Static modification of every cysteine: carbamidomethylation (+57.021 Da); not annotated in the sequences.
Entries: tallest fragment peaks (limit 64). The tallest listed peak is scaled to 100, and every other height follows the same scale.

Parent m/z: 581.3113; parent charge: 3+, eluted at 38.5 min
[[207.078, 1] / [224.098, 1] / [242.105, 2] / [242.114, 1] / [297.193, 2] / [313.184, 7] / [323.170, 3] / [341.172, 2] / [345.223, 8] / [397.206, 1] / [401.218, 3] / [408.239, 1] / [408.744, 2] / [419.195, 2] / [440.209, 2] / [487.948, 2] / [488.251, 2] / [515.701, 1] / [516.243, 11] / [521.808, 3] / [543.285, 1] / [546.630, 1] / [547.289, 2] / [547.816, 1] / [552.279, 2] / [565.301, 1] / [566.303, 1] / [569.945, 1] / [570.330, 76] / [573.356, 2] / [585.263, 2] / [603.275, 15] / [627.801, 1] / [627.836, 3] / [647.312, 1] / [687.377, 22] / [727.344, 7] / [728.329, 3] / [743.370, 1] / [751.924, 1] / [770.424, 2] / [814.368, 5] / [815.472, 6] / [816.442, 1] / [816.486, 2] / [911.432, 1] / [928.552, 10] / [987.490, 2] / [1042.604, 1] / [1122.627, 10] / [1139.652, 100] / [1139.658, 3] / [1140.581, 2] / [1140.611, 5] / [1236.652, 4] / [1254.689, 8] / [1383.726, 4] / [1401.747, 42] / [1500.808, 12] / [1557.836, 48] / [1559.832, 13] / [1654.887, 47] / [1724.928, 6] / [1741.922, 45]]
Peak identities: 345.223 (y3), 687.377 (y6), 815.472 (y7), 408.239 (y7++), 928.552 (y8), 1042.604 (y9), 521.808 (y9++), 1139.652 (y10), 570.330 (y10++), 1254.689 (y11), 627.836 (y11++), 1401.747 (y12), 1500.808 (y13), 1557.836 (y14), 1654.887 (y15), 242.114 (b3), 488.251 (b5), 603.275 (b6), 814.368 (b8), 1122.627 (y10-NH3), 1236.652 (y11-H2O), 1383.726 (y12-H2O), 770.424 (y14-H2O++), 323.170 (b4-H2O), 585.263 (b6-H2O), 1741.922 (prec), 401.218 (internal PGVF), 419.195 (internal GVFD), 516.243 (internal PGVFD)
Possible identities:
* SPGVFDPNIKDNLGLR: firm
Elemental formula: C77H124N22O24; Share of listed intensity explained: 85%; Cleavages seen: 11 of 15; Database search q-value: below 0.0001; Protein's organism: Caulobacter vibrioides; Observed mass: 1740.912 Da

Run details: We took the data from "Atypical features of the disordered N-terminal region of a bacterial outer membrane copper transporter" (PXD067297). Material from Caulobacter vibrioides NA1000 was analysed. Enzyme used for proteolysis: trypsin. Instrument used: timsTOF Pro.